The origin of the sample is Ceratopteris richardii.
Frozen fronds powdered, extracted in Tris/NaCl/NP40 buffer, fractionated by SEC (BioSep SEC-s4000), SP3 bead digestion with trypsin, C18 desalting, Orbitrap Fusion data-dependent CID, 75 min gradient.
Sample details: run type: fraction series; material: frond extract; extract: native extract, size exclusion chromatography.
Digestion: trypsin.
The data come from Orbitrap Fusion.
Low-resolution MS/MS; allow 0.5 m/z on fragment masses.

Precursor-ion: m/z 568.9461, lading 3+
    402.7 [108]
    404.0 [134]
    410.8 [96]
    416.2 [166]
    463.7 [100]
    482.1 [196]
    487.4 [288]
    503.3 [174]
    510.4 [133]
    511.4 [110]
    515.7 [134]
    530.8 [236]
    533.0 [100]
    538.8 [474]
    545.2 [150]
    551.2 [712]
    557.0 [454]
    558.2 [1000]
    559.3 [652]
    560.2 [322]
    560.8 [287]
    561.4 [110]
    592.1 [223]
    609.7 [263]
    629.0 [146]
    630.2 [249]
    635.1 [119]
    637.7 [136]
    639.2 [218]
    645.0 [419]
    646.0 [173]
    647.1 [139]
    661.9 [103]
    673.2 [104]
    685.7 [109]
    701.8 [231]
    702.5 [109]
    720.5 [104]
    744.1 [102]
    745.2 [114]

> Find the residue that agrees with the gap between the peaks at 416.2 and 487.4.
Between the peaks lies a gap of 71.2, matching alanine (A), for which the residue mass is 71.0.

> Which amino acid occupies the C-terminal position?
That is arginine (R).

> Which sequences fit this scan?
EAVEAEGGAM[Oxidation]SVAALQR
Conf.: high, 99%

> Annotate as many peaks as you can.
416.2 y3, 482.1 b5-H2O or y9^2, 487.4 y4, 510.4 y10^2, 538.8 y11^2, 558.2 y5, 609.7 b13^2, 645.0 b14^2, 701.8 b15^2

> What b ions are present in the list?
b13, b14 and b15.

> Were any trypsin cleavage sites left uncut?
No.